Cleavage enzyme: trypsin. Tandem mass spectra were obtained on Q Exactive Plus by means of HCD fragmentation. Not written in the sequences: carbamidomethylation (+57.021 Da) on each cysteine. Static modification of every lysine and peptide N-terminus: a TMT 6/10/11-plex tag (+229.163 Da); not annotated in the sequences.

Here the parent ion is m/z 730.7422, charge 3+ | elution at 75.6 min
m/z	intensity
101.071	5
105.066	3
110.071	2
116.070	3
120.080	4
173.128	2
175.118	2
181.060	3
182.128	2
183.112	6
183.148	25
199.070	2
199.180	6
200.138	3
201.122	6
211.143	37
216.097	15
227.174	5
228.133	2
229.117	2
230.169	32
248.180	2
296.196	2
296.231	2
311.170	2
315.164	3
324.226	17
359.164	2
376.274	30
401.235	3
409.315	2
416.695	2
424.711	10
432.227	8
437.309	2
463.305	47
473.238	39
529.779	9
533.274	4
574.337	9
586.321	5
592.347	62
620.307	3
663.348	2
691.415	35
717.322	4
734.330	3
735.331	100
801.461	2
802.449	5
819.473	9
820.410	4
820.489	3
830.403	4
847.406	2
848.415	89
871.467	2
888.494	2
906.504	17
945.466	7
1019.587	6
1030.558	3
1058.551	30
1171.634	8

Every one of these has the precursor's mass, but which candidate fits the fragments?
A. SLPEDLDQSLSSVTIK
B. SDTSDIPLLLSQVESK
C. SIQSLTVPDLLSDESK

(B)
Matched b and y ions by option: 1 for A, 15 for B and 3 for C.

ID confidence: 99%
Annotation: immonium Q at 101.071; int(LS-CO) at 173.128; int(LS-H2O) at 183.112; int(IP-CO) at 183.148; int(LL-CO) at 199.180; int(QV-CO) at 200.138; int(LS) at 201.122; int(IP) at 211.143; int(SQ) at 216.097; int(LL) at 227.174; int(QV) at 228.133; int(DI) at 229.117; whole tag at 230.169; int(SQV) at 315.164; int(IPL) at 324.226; y1 at 376.274; y5-H2O^2+ at 401.235; b2 at 432.227; int(IPLL) at 437.309; y2 at 463.305; b3 at 533.274; y3-H2O at 574.337; y3 at 592.347; b4 at 620.307; y4 at 691.415; b5-H2O at 717.322; b5 at 735.331; y5-H2O at 801.461; y5-NH3 at 802.449; y5 at 819.473; b6-H2O at 830.403; b6 at 848.415; y6-H2O at 888.494; y6 at 906.504; b7 at 945.466; y7 at 1019.587; a8 at 1030.558; b8 at 1058.551; b9 at 1171.634